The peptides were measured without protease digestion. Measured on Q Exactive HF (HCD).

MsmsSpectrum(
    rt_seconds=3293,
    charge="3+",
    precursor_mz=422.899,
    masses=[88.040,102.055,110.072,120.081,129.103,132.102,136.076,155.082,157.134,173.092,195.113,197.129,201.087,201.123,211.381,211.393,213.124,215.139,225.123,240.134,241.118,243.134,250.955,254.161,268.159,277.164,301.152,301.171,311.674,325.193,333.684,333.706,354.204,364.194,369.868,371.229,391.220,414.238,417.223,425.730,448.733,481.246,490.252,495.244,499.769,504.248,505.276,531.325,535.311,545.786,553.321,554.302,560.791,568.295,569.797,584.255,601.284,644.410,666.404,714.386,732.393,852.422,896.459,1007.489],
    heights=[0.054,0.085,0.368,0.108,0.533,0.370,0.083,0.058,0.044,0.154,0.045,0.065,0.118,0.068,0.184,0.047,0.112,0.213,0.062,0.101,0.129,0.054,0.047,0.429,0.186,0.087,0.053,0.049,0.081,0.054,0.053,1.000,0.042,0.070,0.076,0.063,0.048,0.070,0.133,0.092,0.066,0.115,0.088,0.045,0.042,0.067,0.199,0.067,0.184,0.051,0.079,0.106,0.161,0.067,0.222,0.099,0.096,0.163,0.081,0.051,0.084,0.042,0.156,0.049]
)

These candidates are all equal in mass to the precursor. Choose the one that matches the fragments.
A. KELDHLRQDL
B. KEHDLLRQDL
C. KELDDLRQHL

C fits best. Matches among the b and y ions: 8 for A, 4 for B and 14 for C.

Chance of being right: 99%
Peak identities: 333.706 (y(5)++) | 132.102 (y(1)+) | 110.072 (imm(H)) | 569.797 (y(9)++) | 215.139 (internal EL-CO) | 505.276 (y(8)++) | 535.311 (y(4)-H2O+) | 560.791 (y(9)-H2O++) | 896.459 (y(7)+) | 417.223 (precursor-NH3+++) | 241.118 (b(2)-NH3+) | 240.134 (b(2)-H2O+) | 584.255 (b(5)-NH3+) | 601.284 (b(5)+) | 277.164 (y(4)++) | 102.055 (imm(E)) | 666.404 (y(5)+) | 553.321 (y(4)+) | 568.295 (b(9)++) | 448.733 (y(7)++) | 371.229 (b(3)+) | 225.123 (internal EL-H2O) | 88.040 (imm(D)) | 325.193 (y(5)-NH3++) | 243.134 (internal EL) | 391.220 (y(6)++) | 499.769 (b(8)++) | 354.204 (b(3)-NH3+)